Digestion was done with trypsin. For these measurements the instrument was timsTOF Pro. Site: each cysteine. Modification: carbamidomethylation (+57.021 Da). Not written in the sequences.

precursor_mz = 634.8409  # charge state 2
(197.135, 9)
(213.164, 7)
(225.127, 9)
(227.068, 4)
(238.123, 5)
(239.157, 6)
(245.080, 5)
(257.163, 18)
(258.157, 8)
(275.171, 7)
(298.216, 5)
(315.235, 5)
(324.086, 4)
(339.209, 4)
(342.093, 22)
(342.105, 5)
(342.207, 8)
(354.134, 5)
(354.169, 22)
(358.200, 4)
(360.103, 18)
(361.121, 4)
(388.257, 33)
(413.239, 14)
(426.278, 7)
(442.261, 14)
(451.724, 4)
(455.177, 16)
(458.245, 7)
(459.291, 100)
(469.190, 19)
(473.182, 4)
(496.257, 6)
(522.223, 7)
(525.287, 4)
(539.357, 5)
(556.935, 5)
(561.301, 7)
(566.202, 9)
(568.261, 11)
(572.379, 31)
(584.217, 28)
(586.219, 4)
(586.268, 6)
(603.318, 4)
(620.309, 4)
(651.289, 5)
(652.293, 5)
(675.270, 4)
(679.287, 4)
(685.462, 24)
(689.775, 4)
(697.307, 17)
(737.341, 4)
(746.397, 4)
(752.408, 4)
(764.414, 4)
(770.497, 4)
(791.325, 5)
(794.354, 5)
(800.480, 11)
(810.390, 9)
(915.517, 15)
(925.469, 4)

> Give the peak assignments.
225.127 = b(2) | 227.068 = internal-ED-18 | 245.080 = internal-ED | 257.163 = y(2)-18 | 275.171 = y(2) | 298.216 = internal-LLA | 342.093 = internal-EDD-18 | 354.169 = b(3) | 360.103 = internal-EDD | 388.257 = y(3) | 413.239 = internal-DLLA | 442.261 = y(4)-17 | 459.291 = y(4) | 469.190 = b(4) | 566.202 = b(5)-18 | 572.379 = y(5) | 584.217 = b(5) | 679.287 = b(6)-18 | 685.462 = y(6) | 697.307 = b(6) | 800.480 = y(7) | 810.390 = b(7) | 915.517 = y(8)

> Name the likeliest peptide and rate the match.
- (-17.03)-QLEDDLLALQK (0.99)

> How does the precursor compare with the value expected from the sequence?
We calculate m/z 634.8403, so the error is +1.0 ppm.

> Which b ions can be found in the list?
b2, b3, b4, b5, b6 and b7.

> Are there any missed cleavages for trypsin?
Count: 0.